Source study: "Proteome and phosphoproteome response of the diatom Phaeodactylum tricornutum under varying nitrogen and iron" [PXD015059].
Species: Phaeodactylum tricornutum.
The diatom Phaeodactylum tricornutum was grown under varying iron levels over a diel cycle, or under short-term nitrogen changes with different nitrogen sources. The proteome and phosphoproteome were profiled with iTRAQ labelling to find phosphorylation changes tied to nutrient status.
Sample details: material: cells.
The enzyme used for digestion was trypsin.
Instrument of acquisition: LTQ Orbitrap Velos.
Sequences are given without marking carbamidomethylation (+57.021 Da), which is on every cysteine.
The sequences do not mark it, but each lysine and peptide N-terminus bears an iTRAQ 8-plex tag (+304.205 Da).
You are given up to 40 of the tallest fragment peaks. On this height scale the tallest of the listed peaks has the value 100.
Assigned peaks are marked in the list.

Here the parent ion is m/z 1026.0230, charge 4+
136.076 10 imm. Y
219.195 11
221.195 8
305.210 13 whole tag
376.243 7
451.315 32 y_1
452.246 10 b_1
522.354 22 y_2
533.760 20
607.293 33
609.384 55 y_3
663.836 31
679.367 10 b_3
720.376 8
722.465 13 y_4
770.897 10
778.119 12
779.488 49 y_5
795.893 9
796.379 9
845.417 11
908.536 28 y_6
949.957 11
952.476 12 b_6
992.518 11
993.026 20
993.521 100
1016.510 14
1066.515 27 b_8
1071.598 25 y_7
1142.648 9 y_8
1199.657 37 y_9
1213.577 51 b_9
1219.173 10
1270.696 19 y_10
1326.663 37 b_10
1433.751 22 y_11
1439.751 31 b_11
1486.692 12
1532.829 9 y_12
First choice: M(+15.99)INSGEGGFLLTDNEDIAAQTAVYAGAYEGLSAK (confident, 99%)
PTMs: oxidation on M1
Chemical formula: C165[13C]14H282N44[15N]2O61S
Monoisotopic mass: 4100.0510 Da
Precursor mass error: +2.9 ppm
Bonds covered: 19 of 33
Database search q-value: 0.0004
Source protein: Aminotransferase (PHATRDRAFT_45701, B7FYK5)
Location: 233-266
Protein's organism: Phaeodactylum tricornutum